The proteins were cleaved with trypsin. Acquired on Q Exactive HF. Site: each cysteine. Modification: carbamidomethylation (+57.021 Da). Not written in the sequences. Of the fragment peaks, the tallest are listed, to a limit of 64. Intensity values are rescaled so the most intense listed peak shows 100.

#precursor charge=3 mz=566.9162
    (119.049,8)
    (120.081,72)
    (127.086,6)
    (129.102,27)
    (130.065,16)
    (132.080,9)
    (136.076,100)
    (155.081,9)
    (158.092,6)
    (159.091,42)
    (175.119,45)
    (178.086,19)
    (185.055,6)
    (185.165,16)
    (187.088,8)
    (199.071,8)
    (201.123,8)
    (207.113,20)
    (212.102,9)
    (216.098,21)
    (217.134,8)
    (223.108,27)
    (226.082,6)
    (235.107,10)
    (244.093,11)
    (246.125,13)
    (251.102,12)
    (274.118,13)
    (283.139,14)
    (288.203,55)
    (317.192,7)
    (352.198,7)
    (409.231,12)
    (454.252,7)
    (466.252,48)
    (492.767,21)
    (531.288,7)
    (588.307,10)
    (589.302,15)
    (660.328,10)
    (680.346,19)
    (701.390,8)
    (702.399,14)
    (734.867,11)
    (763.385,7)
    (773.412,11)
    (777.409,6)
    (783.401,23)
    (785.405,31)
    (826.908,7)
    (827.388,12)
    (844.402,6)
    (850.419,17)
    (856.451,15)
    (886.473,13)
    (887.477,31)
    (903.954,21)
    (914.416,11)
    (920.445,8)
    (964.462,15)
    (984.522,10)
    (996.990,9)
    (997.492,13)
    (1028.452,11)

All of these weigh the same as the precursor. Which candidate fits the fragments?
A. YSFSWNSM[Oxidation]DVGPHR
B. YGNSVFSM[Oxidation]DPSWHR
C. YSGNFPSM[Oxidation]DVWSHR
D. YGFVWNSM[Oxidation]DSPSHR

YSFSWNSM[Oxidation]DVGPHR, labeled A.

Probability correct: 99%
Annotation: 120.081 = Imm-F, 136.076 = Imm-Y, 158.092 = y1-NH3, 159.091 = Imm-W, 175.119 = y1, 223.108 = a2, 251.102 = b2, 409.231 = y3, 466.252 = y4, 680.346 = y6, 763.385 = y7-CH4SO, 827.388 = y7, 850.419 = y8-CH4SO, 914.416 = y8, 964.462 = y9-CH4SO, 1028.452 = y9